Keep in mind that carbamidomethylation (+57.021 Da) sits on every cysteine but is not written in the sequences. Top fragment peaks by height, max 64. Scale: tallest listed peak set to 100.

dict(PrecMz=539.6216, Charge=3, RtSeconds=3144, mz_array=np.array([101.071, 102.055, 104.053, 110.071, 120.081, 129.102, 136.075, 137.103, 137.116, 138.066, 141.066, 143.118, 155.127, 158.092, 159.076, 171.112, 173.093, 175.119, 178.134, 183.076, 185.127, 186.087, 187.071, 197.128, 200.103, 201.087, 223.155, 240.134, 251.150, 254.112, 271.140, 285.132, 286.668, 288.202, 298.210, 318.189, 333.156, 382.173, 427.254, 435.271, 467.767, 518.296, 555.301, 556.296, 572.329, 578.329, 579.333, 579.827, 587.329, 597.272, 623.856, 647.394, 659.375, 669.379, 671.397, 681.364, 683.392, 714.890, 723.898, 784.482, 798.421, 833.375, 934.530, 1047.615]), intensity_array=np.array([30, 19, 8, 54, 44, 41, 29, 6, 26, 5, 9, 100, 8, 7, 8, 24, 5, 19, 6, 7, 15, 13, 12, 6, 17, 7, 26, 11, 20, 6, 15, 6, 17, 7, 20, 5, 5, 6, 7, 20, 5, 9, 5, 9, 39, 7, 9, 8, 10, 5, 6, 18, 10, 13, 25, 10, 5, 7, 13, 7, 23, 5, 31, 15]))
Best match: ADEKFNQLVHFLR [99%]
Monoisotopic mass: 1615.8471 Da; Backbone bonds with an ion: 8 of 12; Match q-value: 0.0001; From protein: ATP-dependent RNA helicase DDX55 (DDX55, Q8NHQ9); Measured neutral mass: 1615.843 Da; Order taken from the database: A1-D2, E3-K4, F5-Q7
Marked peaks: imm Q = 101.071, imm E = 102.055, imm H = 110.071, imm F = 120.081, y1-17 = 158.092, a2 = 159.076, y1 = 175.119, b2 = 187.071, y4^2+ = 286.668, y2 = 288.202, y3 = 435.271, y4-17 = 555.301, y4 = 572.329, y9^2+ = 587.329, y5 = 671.397, y6 = 784.482, b7 = 833.375

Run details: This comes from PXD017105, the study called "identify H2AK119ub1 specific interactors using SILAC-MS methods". Source species: Homo sapiens. Experimental condition: strain: HEK293T; material: nuclear extract pull-down; extract: mononucleosome pull-down, in-gel digest; bait: H2AK119ub1 mononucleosome and unmodified H2A mononucleosome mixed. Protease: trypsin. Tandem mass spectra were obtained on Q Exactive by means of HCD fragmentation.